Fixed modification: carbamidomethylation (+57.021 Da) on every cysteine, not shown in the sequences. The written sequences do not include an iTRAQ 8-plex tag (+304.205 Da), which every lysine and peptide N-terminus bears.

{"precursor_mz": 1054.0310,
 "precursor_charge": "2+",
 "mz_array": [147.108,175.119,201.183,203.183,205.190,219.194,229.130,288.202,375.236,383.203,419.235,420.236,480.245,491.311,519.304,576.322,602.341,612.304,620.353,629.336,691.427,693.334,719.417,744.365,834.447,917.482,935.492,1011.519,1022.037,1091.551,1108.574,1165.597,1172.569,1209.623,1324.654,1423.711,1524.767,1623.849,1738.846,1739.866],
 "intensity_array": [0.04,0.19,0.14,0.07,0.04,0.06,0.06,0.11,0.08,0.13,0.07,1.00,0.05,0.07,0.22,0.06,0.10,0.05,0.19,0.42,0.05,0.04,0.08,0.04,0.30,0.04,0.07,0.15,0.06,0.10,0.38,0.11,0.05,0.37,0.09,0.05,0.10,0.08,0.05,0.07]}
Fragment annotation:
y1 +R	175.119
y2 +L	288.202
y3 +S	375.236
y6 +NGM[Oxidation]	693.334
y11	1172.569
y14 2+ +VDT	744.365
b1 +D	420.236
b2 +V	519.304
b3 +T	620.353
b4 +V	719.417
b5 +D	834.447
b6 +T	935.492
y6-CH4SO	629.336
y10-CH4SO	1011.519
y11-CH4SO	1108.574
y12-CH4SO	1209.623
y14-CH4SO	1423.711
y15-CH4SO	1524.767
b3-H2O	602.341
b6-H2O	917.482
a2	491.311
a4	691.427
precursor-CH4SO 2+	1022.037
internal PPGID	480.245
Sequence: DVTVDTPPGIDNGM[Oxidation]SLR [very high, 99%]
Bond coverage: 10 of 16
Organism: Phaeodactylum tricornutum
Neutral mass: 2106.047 Da
Order not shown by the fragments: P7-D11, N12-M14

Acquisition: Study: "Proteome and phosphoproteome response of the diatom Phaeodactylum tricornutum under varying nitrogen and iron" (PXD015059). Species: Phaeodactylum tricornutum. Recorded for this sample: material: cells. The protein sample was treated with trypsin for digestion. The peptides were measured on LTQ Orbitrap Velos.